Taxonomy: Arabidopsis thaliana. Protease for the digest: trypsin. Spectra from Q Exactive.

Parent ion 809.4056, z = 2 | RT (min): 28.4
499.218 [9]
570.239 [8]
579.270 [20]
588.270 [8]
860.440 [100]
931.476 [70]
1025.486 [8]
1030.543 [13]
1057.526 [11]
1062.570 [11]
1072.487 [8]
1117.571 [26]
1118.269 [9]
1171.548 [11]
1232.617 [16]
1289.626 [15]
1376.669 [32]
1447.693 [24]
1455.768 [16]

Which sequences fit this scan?
AVASGDSVAPAISEESK (prob. 99%)

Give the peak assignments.
y5 = 579.270 | y8 = 860.440 | y9 = 931.476 | y10 = 1030.543 | y11 = 1117.571 | y12 = 1232.617 | y13 = 1289.626 | y14 = 1376.669 | y15 = 1447.693 | b7 = 588.270